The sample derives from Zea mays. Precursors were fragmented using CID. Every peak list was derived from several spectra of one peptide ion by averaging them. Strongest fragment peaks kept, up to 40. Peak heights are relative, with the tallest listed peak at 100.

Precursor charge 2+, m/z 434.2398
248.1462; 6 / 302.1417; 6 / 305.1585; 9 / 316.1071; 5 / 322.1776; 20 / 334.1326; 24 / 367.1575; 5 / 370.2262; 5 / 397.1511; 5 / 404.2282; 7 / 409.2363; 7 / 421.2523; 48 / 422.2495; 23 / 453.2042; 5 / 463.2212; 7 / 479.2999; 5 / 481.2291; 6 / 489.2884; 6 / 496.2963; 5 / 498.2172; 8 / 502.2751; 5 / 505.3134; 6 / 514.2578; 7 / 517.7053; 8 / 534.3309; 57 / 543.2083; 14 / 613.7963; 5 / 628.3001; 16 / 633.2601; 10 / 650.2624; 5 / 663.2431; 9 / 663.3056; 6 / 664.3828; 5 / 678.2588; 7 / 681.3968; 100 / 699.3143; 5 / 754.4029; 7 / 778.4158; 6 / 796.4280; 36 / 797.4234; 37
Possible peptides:
* ADFLVFR - 0.99
Modified residues: none | Elemental formula: C42H62N10O10 | Share of listed intensity explained: 60% | Residues the ladder does not order: F6-R7
Explained peaks:
- y2-NH3, 305.1585
- y2, 322.1776
- b3, 334.1326
- y3-NH3, 404.2282
- y3, 421.2523
- y3+i, 422.2495
- y4, 534.3309
- y5-NH3, 664.3828
- y5, 681.3968
- y6-H2O, 778.4158
- y6, 796.4280